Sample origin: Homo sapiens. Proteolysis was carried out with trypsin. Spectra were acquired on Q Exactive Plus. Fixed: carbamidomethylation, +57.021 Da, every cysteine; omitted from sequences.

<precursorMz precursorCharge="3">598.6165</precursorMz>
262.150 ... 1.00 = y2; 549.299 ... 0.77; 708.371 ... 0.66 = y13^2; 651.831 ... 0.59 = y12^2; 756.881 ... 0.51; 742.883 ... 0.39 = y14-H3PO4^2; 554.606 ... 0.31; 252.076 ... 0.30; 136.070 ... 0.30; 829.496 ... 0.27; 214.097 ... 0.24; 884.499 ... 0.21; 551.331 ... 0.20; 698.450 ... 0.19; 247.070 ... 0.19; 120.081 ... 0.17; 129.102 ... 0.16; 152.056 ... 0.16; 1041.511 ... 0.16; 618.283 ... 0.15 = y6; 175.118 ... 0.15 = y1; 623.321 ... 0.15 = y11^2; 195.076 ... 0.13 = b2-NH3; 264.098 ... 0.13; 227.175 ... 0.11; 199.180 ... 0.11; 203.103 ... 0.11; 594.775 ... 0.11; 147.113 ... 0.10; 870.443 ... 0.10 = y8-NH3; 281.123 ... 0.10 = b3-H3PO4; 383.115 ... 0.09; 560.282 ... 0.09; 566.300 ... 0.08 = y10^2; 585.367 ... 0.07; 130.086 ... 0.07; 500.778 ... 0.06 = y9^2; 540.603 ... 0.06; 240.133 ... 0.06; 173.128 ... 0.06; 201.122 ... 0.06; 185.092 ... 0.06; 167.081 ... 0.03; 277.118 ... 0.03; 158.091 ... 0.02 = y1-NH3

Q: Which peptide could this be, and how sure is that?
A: NPS(ph)LGNMILRPGSDSR
Confidence: 99%
Alternatives: -